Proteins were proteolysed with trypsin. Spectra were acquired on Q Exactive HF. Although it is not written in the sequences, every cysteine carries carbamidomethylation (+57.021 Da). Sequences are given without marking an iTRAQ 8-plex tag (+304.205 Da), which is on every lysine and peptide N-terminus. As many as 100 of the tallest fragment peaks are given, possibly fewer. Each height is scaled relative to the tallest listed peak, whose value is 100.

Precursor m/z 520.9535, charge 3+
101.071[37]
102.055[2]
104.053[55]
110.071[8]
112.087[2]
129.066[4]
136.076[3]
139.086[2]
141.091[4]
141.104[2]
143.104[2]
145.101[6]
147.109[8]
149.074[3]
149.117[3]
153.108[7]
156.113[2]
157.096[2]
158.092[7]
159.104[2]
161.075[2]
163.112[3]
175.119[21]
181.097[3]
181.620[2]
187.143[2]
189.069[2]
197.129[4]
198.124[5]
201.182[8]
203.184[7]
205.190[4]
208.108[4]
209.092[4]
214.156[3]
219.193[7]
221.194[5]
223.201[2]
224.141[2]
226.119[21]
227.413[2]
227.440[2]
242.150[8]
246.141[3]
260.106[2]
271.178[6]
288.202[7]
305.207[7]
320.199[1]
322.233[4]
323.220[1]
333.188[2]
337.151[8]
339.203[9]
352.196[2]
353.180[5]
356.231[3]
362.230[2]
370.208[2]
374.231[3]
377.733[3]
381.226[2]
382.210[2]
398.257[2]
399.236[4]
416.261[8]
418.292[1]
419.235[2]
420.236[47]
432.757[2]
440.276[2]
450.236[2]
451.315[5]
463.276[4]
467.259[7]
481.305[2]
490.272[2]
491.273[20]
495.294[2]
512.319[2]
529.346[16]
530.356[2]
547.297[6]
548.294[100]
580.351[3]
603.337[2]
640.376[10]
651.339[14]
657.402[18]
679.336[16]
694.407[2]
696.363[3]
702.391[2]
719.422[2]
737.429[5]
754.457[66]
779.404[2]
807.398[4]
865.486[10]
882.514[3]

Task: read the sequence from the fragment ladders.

Charge 3+ and m/z 520.9535 put the neutral mass of the precursor at 1559.839 Da.

Start at 19.018 (water plus a proton) and follow the y series from the C-terminus:
y1 175.119: +156.101 = R
y2 288.202: +113.083 = L/I
y3 416.261: +128.059 = Q
y4 529.346: +113.085 = L/I
y5 657.402: +128.056 = Q
y6 754.457: +97.055 = P
y7 882.514: +128.057 = Q
Whole peptide (MH+) minus the last y ion: 678.33 = a gap, left open

b-ion ladder, read starting at the N-terminus, from a single proton (1.007):
b1 420.236: +419.229 = D with the terminal +304.21
b2 491.273: +71.037 = A
b3 548.294: +57.021 = G
b4 679.336: +131.042 = M
b5 807.398: +128.062 = Q

The matching sequence is DAGMQPQLQIR, which has a calculated mass of 1559.840 Da. The mass differences alone cannot distinguish L from I.

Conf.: firm, 99%
Assigned peaks: 175.119 -> y1; 288.202 -> y2; 416.261 -> y3; 529.346 -> y4; 657.402 -> y5; 754.457 -> y6; 377.733 -> y6²⁺; 882.514 -> y7; 420.236 -> b1; 491.273 -> b2; 548.294 -> b3; 679.336 -> b4; 807.398 -> b5; 158.092 -> y1-NH3; 271.178 -> y2-NH3; 399.236 -> y3-NH3; 512.319 -> y4-NH3; 640.376 -> y5-NH3; 737.429 -> y6-NH3; 865.486 -> y7-NH3; 463.276 -> a2; 651.339 -> a4; 779.404 -> a5; 129.066 -> AG internal; 161.075 -> GM-CO internal; 189.069 -> GM internal; 198.124 -> QP-CO internal; 214.156 -> QL-CO internal; 226.119 -> QP internal; 242.150 -> QL internal; 260.106 -> MQ internal; 339.203 -> PQL internal; 370.208 -> QLQ internal; 467.259 -> QPQL internal; 101.071 -> immonium Q; 104.053 -> immonium M; 112.087 -> immonium R-NH3